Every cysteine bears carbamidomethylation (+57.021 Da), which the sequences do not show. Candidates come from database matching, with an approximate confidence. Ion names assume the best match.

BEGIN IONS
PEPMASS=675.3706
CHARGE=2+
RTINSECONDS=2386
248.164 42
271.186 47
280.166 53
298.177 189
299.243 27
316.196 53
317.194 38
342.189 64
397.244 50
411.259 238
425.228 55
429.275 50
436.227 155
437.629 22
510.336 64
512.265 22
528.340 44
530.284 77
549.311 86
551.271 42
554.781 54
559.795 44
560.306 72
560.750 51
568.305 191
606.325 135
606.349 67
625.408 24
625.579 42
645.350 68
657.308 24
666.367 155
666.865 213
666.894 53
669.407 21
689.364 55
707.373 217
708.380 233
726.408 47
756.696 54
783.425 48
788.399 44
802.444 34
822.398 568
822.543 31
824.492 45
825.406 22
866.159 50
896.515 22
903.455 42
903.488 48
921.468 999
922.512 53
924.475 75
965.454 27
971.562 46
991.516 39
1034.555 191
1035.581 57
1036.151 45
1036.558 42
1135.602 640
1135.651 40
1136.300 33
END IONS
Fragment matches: 248.164 = y2+, 298.177 = b3-H2O+, 411.259 = b4-H2O+, 429.275 = b4+, 436.227 = y4+, 510.336 = b5-H2O+, 528.340 = b5+, 549.311 = y5+, 559.795 = y11-NH3++, 568.305 = y11++, 606.325 = y6+, 666.367 = precursor-H2O++, 666.865 = precursor-NH3++, 689.364 = y7-H2O+, 707.373 = y7+, 726.408 = b7-H2O+, 783.425 = b8-H2O+, 822.398 = y8+, 896.515 = b9-H2O+, 903.455 = y9-H2O+, 921.468 = y9+, 1034.555 = y10+, 1135.602 = y11+
Interpretation: TLTIVDTGIGMTK
Confidence: 50%
Competing matches: TLTLVDTGIGMTK (50%)
The sequence fits with Ile and with Leu.

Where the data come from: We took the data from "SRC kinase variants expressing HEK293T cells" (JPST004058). The sample was prepared from Homo sapiens. Recorded for this sample: strain: HEK293T; material: cell lysate; extract: TiO2 phosphopeptide enrichment. The proteins underwent trypsin digestion.